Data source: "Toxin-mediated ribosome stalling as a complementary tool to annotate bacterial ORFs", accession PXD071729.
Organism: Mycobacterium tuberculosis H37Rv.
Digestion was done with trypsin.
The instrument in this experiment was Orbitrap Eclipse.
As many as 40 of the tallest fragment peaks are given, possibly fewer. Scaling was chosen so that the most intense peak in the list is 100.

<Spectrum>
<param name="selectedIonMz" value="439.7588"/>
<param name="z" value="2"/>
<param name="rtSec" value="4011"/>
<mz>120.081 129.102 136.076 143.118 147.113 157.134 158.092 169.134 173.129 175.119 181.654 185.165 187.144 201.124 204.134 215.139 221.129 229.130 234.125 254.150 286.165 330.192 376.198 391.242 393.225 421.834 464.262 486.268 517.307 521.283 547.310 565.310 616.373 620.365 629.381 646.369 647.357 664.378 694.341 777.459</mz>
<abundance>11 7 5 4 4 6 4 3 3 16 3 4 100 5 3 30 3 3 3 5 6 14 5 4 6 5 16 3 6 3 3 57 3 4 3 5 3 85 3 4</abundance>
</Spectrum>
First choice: TLVTAFAR [99%]
Theoretical neutral mass: 877.5022 Da
Matched intensity: 77%
Backbone bonds with an ion: 6 of 7
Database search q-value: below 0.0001
Protein: Biotin-dependent 3-methylcrotonyl-coenzyme A carboxylase beta1 subunit (accD1, I6YDK7)
Position in protein: 320-327
Precursor neutral mass: 877.503 Da
Fragment assignments: 120.081 = imm(F), 158.092 = y1-NH3, 173.129 = VT-CO internal, 175.119 = y1, 187.144 = a2, 201.124 = VT internal, 215.139 = b2, 229.130 = y2-NH3, 376.198 = y3-NH3, 393.225 = y3, 464.262 = y4, 565.310 = y5, 646.369 = y6-H2O, 647.357 = y6-NH3, 664.378 = y6, 777.459 = y7